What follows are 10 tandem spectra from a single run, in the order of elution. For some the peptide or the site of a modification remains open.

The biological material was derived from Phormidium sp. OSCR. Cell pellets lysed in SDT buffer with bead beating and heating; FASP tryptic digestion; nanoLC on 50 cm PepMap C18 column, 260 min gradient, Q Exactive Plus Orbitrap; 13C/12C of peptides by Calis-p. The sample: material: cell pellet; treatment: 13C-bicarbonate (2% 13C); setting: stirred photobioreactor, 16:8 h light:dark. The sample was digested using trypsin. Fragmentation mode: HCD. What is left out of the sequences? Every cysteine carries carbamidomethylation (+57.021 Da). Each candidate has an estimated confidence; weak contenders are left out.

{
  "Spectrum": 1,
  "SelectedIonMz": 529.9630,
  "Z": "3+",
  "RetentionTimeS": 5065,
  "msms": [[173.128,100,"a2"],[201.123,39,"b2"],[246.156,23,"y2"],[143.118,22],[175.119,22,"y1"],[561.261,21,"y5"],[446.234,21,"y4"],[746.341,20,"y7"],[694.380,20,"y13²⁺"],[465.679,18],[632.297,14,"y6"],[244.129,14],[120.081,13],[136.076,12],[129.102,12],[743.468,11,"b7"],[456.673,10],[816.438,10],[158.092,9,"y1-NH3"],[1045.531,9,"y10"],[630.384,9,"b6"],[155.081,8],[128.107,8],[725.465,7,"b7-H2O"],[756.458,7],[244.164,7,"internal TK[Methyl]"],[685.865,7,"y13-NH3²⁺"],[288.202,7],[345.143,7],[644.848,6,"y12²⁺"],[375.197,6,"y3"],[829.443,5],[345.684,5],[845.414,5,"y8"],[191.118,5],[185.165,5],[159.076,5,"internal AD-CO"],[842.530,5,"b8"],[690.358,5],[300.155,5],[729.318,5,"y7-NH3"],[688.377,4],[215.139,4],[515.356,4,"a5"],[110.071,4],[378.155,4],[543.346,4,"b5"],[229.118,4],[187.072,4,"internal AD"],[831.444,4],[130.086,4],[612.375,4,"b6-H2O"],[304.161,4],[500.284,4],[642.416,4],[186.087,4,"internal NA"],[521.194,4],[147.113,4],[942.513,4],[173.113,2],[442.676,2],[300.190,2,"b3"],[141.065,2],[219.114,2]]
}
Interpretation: SIVTK[Methyl]SIVNADAEAR
Confidence: 90%

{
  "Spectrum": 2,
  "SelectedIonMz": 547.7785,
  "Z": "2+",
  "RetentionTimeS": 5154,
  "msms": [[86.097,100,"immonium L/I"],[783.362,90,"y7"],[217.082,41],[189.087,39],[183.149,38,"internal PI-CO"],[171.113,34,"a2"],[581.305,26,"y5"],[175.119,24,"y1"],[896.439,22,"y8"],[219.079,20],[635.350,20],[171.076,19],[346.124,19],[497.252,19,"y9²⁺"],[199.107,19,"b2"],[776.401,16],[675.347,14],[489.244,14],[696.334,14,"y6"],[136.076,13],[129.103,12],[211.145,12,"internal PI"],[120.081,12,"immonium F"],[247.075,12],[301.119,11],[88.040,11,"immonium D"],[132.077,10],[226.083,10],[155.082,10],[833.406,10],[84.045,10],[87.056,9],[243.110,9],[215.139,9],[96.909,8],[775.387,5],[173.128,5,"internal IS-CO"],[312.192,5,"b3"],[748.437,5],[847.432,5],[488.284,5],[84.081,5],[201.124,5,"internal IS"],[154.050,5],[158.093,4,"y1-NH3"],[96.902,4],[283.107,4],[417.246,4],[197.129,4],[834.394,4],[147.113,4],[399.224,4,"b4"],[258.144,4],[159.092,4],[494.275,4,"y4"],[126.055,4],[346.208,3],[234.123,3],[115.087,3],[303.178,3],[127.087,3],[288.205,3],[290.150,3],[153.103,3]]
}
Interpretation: TPISDSAFTR
Confidence: 99%

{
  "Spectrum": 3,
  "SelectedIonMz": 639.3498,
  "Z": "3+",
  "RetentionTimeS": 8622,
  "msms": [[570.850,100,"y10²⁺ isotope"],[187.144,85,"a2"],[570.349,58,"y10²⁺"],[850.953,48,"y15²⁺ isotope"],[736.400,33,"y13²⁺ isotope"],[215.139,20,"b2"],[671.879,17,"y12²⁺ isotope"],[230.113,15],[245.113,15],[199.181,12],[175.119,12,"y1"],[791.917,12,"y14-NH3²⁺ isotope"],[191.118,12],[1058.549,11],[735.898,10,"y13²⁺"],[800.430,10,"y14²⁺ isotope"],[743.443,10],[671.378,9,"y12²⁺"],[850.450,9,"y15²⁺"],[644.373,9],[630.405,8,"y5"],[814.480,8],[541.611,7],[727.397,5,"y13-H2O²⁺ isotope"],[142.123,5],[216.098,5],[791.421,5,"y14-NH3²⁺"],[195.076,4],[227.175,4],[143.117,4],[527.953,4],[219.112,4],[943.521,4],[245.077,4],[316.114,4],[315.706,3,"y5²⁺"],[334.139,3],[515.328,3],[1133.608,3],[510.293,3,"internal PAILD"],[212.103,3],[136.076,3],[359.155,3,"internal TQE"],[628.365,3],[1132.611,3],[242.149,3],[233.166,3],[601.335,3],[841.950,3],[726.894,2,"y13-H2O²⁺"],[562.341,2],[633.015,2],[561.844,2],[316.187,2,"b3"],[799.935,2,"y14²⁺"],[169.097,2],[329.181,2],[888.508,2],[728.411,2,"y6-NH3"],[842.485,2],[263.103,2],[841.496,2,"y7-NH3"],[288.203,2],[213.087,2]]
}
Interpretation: TITQESDPAILDLVSRR isolated at M+2
Confidence: 90%

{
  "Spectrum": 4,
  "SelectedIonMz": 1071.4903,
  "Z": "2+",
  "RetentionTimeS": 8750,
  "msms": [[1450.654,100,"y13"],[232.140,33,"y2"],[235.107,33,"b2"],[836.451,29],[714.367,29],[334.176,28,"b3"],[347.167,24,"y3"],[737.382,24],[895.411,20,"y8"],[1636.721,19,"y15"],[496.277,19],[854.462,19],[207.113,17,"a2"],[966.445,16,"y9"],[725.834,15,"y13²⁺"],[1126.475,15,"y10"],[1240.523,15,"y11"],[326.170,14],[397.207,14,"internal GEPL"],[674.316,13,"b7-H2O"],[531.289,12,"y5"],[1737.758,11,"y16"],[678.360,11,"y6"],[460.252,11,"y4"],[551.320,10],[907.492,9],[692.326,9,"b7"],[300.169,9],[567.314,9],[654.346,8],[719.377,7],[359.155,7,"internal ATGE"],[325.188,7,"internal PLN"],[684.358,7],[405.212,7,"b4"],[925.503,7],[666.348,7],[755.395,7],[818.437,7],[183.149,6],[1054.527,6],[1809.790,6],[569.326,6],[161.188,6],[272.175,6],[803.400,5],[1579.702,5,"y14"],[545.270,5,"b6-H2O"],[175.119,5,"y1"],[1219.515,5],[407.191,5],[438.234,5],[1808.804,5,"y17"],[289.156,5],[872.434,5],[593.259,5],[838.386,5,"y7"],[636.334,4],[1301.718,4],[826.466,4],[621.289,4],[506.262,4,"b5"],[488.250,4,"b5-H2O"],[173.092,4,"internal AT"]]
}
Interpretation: AYVATGEPLNCAGCFAIDGR
Confidence: 99%

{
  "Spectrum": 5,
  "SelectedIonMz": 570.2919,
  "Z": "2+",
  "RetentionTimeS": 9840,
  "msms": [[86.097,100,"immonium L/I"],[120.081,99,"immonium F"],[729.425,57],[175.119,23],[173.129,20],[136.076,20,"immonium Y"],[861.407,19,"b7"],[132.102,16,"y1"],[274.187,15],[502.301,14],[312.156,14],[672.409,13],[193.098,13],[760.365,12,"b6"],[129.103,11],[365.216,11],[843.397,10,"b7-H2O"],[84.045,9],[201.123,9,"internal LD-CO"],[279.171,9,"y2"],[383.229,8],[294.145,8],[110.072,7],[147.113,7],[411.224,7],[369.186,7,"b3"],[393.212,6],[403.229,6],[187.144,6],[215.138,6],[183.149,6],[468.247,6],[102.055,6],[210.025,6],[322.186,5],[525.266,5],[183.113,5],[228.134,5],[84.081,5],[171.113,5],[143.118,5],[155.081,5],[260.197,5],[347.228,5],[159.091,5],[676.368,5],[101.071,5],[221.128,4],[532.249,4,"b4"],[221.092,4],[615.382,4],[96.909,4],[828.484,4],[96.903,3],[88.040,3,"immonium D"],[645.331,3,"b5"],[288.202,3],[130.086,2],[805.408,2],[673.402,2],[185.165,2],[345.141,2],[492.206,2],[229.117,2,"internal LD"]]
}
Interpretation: RPDYLDTFL
Confidence: 80%
Also possible: something unlisted (prob. 20%)

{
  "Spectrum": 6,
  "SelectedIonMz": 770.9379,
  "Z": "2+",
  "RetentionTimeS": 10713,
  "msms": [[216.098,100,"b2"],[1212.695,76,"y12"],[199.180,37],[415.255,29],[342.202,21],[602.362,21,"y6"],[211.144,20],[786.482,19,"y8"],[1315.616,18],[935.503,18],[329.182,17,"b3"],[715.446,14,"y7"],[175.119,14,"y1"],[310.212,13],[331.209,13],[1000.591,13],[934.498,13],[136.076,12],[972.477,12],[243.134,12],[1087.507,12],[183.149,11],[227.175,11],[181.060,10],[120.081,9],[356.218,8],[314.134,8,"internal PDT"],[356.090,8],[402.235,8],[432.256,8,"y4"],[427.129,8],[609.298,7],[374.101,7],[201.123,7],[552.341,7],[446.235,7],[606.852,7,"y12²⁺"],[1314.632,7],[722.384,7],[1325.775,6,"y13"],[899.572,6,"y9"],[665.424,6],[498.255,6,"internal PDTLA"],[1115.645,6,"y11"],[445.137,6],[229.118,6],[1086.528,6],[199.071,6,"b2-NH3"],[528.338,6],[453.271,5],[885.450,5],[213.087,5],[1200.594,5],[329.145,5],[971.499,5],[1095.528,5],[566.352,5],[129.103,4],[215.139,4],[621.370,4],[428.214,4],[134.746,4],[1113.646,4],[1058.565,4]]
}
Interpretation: SQLPDTLAIGLGLSR
Confidence: 99%

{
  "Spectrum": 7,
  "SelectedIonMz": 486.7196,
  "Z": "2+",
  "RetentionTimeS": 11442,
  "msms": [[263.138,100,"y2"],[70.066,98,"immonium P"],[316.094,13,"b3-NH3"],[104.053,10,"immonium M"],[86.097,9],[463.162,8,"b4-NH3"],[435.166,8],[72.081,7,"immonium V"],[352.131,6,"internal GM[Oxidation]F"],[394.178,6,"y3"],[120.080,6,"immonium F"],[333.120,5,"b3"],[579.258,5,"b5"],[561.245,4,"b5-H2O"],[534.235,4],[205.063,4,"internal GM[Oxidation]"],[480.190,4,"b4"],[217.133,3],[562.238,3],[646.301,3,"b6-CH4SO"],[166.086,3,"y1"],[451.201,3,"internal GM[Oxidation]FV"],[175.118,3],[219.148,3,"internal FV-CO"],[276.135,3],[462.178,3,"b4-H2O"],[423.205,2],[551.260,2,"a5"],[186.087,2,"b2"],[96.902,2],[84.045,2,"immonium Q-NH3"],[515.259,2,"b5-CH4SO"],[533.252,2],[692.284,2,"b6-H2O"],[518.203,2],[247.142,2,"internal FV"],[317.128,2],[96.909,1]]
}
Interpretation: QGM[Oxidation]FVMPF
Confidence: 99%

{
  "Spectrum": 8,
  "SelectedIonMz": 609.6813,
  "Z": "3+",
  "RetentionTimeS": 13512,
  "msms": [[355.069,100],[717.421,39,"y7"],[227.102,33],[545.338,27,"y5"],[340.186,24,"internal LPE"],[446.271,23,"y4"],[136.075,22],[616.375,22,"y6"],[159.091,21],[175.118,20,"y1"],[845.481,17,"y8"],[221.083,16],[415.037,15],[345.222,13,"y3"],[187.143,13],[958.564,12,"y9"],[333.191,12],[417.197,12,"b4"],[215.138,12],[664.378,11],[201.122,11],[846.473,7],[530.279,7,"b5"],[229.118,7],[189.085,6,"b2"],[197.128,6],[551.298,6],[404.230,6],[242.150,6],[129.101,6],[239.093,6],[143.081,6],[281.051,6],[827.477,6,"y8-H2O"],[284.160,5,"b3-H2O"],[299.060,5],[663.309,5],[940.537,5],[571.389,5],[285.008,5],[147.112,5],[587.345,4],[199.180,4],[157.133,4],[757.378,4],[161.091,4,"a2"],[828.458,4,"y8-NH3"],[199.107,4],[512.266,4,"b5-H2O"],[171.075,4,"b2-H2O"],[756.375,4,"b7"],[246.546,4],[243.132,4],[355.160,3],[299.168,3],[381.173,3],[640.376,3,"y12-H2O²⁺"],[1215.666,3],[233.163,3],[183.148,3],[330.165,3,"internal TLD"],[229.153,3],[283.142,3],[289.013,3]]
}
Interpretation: STLDLPEILQTAVTGIR
Confidence: 99%

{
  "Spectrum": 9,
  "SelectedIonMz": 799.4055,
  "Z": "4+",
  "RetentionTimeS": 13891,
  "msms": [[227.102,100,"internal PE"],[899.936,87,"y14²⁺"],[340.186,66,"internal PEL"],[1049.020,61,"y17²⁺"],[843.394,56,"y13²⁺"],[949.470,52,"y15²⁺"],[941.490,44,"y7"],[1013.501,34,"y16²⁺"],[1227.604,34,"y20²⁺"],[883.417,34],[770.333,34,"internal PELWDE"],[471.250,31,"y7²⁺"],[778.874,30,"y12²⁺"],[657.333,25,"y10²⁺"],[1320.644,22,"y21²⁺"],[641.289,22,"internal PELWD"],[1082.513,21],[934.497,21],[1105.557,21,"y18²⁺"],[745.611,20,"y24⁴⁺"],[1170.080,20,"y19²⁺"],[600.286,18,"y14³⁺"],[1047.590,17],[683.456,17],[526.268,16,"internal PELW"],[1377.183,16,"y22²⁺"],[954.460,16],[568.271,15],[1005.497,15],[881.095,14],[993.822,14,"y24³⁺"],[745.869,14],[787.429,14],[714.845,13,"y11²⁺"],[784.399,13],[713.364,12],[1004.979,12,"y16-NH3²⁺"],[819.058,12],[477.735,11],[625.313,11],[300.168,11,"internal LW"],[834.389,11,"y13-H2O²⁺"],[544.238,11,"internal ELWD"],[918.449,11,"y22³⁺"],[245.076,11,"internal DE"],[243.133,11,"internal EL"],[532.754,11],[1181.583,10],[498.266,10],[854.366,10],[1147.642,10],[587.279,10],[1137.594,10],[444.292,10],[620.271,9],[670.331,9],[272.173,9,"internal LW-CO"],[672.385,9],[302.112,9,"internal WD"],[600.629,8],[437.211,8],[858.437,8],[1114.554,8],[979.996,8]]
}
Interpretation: ITPELWDEIAQVIEQN[Deamidated]EKDGYYLNRR isolated at M+1
Confidence: 40%
Also possible: something unlisted (prob. 60%)

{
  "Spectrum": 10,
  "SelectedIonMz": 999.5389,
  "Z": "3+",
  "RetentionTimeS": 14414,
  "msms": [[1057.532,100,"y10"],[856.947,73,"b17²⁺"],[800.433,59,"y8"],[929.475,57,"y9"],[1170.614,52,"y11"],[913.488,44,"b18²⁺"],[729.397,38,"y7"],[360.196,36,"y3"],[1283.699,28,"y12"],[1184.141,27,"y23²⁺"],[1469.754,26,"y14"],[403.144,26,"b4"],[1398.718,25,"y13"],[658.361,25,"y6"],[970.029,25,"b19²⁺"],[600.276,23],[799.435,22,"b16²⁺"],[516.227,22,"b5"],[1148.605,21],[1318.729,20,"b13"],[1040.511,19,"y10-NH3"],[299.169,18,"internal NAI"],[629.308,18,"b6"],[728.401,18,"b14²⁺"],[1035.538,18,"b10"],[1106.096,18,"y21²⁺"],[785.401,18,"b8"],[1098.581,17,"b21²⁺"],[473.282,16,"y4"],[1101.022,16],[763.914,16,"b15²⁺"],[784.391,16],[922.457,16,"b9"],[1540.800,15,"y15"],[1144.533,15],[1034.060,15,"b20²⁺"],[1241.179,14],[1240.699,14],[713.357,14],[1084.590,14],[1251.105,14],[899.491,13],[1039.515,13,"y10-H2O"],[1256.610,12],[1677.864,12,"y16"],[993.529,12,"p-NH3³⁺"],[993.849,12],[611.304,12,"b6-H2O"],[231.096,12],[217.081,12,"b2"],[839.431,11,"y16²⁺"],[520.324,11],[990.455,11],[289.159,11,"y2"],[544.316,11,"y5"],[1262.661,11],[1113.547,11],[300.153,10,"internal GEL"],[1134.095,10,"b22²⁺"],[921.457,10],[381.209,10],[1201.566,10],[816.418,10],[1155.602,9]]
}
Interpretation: DTGELLGVHIIGIHAADLIQEAANAIANR isolated at M+1
Confidence: 99%